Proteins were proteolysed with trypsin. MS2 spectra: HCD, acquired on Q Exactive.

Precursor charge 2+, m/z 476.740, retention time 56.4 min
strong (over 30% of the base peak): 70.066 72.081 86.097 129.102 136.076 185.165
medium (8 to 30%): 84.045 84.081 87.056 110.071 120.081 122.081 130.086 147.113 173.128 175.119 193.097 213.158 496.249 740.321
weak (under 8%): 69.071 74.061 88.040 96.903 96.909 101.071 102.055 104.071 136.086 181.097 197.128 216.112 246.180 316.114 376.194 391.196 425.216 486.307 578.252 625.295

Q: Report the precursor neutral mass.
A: 951.465 Da. Working: subtract the proton mass 1.00728 from the m/z, then multiply by 2.

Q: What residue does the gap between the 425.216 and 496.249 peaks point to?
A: The distance between the peaks is 71.033, which fits the residue mass of alanine (A), 71.037.

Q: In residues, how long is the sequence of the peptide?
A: Its length is 8 residues.

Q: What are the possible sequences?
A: LVDEAYSR
Certainty: very strong

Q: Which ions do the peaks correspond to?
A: 86.097: immonium L/I | 136.076: immonium Y | 185.165: a2 | 72.081: immonium V | 175.119: y1 | 740.321: y6 | 84.045: immonium E-H2O | 496.249: y4 | 213.158: b2 | 425.216: y3 | 102.055: immonium E | 625.295: y5 | 316.114: int. DEA | 88.040: immonium D

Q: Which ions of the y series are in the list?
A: y1, y3, y4, y5 and y6.

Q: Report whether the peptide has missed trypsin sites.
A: There are none.